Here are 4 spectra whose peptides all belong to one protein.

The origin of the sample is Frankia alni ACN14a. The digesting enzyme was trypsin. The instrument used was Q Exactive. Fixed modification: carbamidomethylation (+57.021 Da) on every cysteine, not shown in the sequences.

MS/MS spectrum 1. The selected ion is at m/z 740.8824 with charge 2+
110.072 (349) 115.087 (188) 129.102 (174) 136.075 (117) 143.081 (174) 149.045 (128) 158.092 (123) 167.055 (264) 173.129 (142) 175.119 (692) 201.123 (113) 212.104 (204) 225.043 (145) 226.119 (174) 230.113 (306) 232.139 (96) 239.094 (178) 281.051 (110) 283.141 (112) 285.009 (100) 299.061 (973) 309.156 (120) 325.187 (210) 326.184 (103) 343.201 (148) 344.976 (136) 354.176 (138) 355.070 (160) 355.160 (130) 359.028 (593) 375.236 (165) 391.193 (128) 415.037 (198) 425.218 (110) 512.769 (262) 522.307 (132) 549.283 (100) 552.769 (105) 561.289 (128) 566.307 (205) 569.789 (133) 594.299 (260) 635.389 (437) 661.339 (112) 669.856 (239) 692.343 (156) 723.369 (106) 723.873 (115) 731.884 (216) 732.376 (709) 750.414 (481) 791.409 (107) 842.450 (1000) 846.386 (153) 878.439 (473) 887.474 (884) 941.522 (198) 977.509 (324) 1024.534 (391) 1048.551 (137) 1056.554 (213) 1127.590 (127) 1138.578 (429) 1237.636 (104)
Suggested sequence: AASLNHHDLFSLR - 90%
Marked peaks:
m/z 175.119: y1+
m/z 375.236: y3+
m/z 522.307: y4+
m/z 635.389: y5+
m/z 750.414: y6+
m/z 887.474: y7+
m/z 1024.534: y8+
m/z 512.769: y8++
m/z 1138.578: y9+
m/z 569.789: y9++
m/z 669.856: y11++
m/z 143.081: b2+
m/z 230.113: b3+
m/z 343.201: b4+
m/z 594.299: b6+
m/z 846.386: b8+
m/z 158.092: y1-NH3+
m/z 661.339: y11-NH3++
m/z 212.104: b3-H2O+
m/z 325.187: b4-H2O+
m/z 115.087: a2+
m/z 566.307: a6+
m/z 731.884: precursor-H2O++
m/z 732.376: precursor-NH3++
m/z 173.129: internal-SL-CO
m/z 201.123: internal-SL
m/z 110.072: immonium H

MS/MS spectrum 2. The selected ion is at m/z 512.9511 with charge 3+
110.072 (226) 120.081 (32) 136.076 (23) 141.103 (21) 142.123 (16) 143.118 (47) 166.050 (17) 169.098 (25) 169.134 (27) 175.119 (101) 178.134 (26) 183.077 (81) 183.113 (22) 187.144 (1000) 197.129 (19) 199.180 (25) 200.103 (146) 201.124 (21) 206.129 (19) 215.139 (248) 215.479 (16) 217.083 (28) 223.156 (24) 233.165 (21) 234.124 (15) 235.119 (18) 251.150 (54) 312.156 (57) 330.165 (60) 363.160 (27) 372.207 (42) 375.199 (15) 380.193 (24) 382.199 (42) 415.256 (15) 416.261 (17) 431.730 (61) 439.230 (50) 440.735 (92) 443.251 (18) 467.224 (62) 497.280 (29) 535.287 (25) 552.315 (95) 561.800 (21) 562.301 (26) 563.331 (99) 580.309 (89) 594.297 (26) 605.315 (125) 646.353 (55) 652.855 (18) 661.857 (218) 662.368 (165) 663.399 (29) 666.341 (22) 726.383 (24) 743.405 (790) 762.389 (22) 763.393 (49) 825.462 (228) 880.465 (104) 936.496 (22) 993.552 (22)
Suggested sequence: TLLSELHPGTLAER - 99%
Marked peaks:
m/z 175.119: y1+
m/z 375.199: y3+
m/z 646.353: y6+
m/z 743.405: y7+
m/z 372.207: y7++
m/z 880.465: y8+
m/z 440.735: y8++
m/z 993.552: y9+
m/z 497.280: y9++
m/z 561.800: y10++
m/z 605.315: y11++
m/z 661.857: y12++
m/z 215.139: b2+
m/z 415.256: b4+
m/z 726.383: y7-NH3+
m/z 431.730: y8-H2O++
m/z 652.855: y12-H2O++
m/z 197.129: b2-H2O+
m/z 187.144: a2+
m/z 183.113: internal-LS-H2O
m/z 201.124: internal-LS
m/z 217.083: internal-SE
m/z 223.156: internal-LH-CO
m/z 235.119: internal-HP
m/z 251.150: internal-LH
m/z 312.156: internal-LSE-H2O
m/z 330.165: internal-LSE
m/z 380.193: internal-ELH
m/z 443.251: internal-LLSE
m/z 467.224: internal-SELH
m/z 110.072: immonium H
m/z 562.301: y10++ iso1

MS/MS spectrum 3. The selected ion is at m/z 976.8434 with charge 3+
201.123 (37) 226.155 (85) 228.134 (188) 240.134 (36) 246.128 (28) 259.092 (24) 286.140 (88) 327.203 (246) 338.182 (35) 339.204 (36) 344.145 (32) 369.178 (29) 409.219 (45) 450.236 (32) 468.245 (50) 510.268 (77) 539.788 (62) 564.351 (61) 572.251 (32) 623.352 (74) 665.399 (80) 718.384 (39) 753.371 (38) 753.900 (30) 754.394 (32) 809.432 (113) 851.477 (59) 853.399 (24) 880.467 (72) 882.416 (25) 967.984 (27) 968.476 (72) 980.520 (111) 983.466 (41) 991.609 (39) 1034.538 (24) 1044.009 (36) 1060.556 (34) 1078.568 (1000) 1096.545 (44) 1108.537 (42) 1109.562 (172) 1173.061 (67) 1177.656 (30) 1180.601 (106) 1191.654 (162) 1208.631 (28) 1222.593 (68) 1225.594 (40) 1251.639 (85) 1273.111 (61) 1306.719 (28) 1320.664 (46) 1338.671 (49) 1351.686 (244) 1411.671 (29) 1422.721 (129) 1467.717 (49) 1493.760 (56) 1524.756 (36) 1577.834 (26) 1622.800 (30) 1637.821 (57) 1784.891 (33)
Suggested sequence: NLVPKPAGLTWEEAACLPTAWLTAYR - 99%
Marked peaks:
m/z 338.182: y2+
m/z 409.219: y3+
m/z 510.268: y4+
m/z 623.352: y5+
m/z 809.432: y6+
m/z 880.467: y7+
m/z 1078.568: y9+
m/z 539.788: y9++
m/z 1191.654: y10+
m/z 1351.686: y11+
m/z 1422.721: y12+
m/z 1493.760: y13+
m/z 1622.800: y14+
m/z 228.134: b2+
m/z 327.203: b3+
m/z 1306.719: b12+
m/z 718.384: b13++
m/z 753.900: b14++
m/z 1577.834: b15+
m/z 1060.556: b20++
m/z 1251.639: b23-H2O++
m/z 226.155: internal-PK
m/z 259.092: internal-EE
m/z 339.204: internal-PAGL
m/z 564.351: internal-PKPAGL
Another precursor seems to contribute: EGVVTVEESNTFGLELELTEGMRFDK [z=3] - b3+ 286.140, y6+ 753.371, y7+ 882.416, y8+ 983.466, y9+ 1096.545, y10+ 1225.594, y11+ 1338.671, y12+ 1467.717, y14+ 1637.821, y15+ 1784.891

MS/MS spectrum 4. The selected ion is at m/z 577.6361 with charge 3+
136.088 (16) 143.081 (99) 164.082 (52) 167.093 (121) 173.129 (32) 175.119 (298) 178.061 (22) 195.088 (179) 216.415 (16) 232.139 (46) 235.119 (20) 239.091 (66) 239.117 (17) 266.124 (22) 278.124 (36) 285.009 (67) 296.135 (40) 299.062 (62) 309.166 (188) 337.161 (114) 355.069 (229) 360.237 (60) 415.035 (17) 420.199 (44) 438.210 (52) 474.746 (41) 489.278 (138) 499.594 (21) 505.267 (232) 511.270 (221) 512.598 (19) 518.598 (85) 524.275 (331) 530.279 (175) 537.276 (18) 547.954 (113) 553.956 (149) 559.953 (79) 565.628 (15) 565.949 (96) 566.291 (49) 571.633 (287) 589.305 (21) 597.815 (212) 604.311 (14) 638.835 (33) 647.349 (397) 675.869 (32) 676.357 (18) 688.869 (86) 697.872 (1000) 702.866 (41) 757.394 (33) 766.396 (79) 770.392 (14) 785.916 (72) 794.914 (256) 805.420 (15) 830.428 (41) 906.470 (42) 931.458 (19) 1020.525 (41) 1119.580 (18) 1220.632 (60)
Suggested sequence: AAGHTVFVTSRDEGKR - 99%
Marked peaks:
m/z 175.119: y1+
m/z 360.237: y3+
m/z 489.278: y4+
m/z 604.311: y5+
m/z 474.746: y8++
m/z 524.275: y9++
m/z 597.815: y10++
m/z 647.349: y11++
m/z 697.872: y12++
m/z 766.396: y13++
m/z 511.270: y13+++
m/z 794.914: y14++
m/z 530.279: y14+++
m/z 830.428: y15++
m/z 553.956: y15+++
m/z 143.081: b2+
m/z 337.161: b4+
m/z 438.210: b5+
m/z 537.276: b6+
m/z 931.458: y8-NH3+
m/z 589.305: y10-NH3++
m/z 638.835: y11-NH3++
m/z 688.869: y12-H2O++
m/z 757.394: y13-H2O++
m/z 785.916: y14-H2O++
m/z 420.199: b5-H2O+
m/z 309.166: a4+
m/z 571.633: precursor-H2O+++
m/z 167.093: internal-GH-CO
m/z 195.088: internal-GH
m/z 266.124: internal-AGH
m/z 278.124: internal-GHT-H2O
m/z 296.135: internal-GHT

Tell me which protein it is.
Zinc-containing alcohol dehydrogenase (FRAAL5983, Q0RD65).

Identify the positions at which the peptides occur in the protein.
AASLNHHDLFSLR (39-51), TLLSELHPGTLAER (101-114), NLVPKPAGLTWEEAACLPTAWLTAYR (121-146), AAGHTVFVTSRDEGKR (181-196).

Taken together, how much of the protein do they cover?
69 of the 324 residues, or 21%.